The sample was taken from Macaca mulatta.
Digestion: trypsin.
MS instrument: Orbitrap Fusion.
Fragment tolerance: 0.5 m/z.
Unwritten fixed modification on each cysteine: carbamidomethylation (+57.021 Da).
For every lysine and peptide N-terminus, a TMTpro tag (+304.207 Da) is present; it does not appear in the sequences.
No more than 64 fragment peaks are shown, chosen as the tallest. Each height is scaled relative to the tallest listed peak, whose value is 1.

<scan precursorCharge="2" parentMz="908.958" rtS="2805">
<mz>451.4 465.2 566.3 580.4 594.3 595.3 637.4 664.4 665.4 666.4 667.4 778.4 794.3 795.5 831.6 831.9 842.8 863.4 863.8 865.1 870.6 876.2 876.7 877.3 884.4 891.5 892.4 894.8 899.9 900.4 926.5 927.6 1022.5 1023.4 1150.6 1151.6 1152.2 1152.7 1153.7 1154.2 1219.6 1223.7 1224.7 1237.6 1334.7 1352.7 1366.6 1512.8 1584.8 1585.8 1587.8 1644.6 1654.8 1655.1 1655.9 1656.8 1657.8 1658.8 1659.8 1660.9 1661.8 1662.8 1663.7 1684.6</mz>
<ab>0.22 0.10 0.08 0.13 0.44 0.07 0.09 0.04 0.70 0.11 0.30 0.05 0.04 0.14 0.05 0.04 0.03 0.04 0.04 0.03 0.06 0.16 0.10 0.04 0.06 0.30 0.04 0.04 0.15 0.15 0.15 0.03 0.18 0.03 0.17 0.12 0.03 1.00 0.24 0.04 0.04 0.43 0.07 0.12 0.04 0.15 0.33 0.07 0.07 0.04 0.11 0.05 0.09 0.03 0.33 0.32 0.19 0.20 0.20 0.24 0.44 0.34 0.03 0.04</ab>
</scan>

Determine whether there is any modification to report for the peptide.
No modification to report.

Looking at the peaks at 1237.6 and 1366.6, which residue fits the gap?
The step is 129.0; glutamate (E) has residue mass 129.0 and matches it.

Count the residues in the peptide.
10 residues long.

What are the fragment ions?
m/z 451.4: y1 +K
m/z 580.4: y2 +E
m/z 667.4: y3 +S
m/z 795.5: y4 +Q
m/z 926.5: y5 +M
m/z 1152.7: y7 +PE
m/z 1223.7: y8 +A
m/z 1352.7: y9 +E
m/z 465.2: b1 +C
m/z 594.3: b2 +E
m/z 665.4: b3 +A
m/z 891.5: b5 +PE
m/z 1022.5: b6 +M
m/z 1150.6: b7 +Q
m/z 1237.6: b8 +S
m/z 1366.6: b9 +E
m/z 778.4: y4-NH3
m/z 1334.7: y9-H2O
m/z 1219.6: b8-H2O
m/z 566.3: a2
m/z 637.4: a3
m/z 863.4: a5
m/z 899.9: p-H2O++
m/z 595.3: b2 isotope
m/z 666.4: b3 isotope
m/z 892.4: b5 isotope
m/z 927.6: y5 isotope
m/z 1023.4: b6 isotope
m/z 1151.6: b7 isotope
m/z 1153.7: y7 isotope
m/z 1224.7: y8 isotope

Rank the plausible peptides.
CEAPEMQSEK, 99%

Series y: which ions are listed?
y1, y2, y3, y4, y5, y7, y8 and y9.

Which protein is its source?
Podocalyxin (PODXL, A0A5F7ZB91), residues 310 to 319.